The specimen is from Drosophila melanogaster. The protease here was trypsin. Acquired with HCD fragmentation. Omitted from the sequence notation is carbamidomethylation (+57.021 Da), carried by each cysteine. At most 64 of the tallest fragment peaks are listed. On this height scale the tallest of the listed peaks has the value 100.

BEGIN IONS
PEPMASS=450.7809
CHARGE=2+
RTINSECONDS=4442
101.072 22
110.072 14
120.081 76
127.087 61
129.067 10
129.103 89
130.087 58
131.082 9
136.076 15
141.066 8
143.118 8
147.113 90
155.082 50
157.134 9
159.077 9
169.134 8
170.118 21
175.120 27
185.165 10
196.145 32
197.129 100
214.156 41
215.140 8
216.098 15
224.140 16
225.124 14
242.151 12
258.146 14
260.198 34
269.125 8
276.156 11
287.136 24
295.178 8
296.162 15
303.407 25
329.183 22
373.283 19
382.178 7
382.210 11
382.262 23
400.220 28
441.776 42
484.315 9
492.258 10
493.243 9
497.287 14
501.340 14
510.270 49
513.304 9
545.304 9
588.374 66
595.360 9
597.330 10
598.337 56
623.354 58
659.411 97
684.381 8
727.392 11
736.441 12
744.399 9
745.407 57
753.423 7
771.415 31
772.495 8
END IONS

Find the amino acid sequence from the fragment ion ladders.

Precursor m/z = 450.7809, charge = 2+, neutral mass = 899.547 Da.

Stepping through the y ions from the C-terminus, beginning from water plus a proton (19.018):
y1 147.113: +128.095 = K
y2 260.198: +113.085 = L/I
y3 373.283: +113.085 = L/I
y4 501.340: +128.057 = Q
y5 588.374: +87.034 = S
y6 659.411: +71.037 = A
y7 772.495: +113.084 = L/I
From the end of the y ladder to the whole peptide (MH+): 128.06 = Q

b-ion series, N-terminus onward, starting at 1.007 (a proton):
b2 242.151: +241.144 = possibly L/I + Q
b4 400.220: +158.069 = possibly A + S, or G + T

Peptide match QLASQLIK; calc. mass 899.544 Da. The ladders do not distinguish L from I.

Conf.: 0.99
Marked peaks: a1 (101.072) | y1-H2O (129.103) | y1-NH3 (130.087) | AS-CO internal (131.082) | AS-H2O internal (141.066) | y1 (147.113) | AS internal (159.077) | a2 (214.156) | SQ internal (216.098) | b2-H2O (224.140) | b2-NH3 (225.124) | b2 (242.151) | y2 (260.198) | ASQ-H2O internal (269.125) | ASQ internal (287.136) | b3-H2O (295.178) | b3-NH3 (296.162) | SQL internal (329.183) | y3 (373.283) | b4-H2O (382.210) | b4 (400.220) | p-H2O++ (441.776) | y4-NH3 (484.315) | y4 (501.340) | b5-H2O (510.270) | y5 (588.374) | b6-H2O (623.354) | y6 (659.411) | b7-H2O (736.441) | y7 (772.495)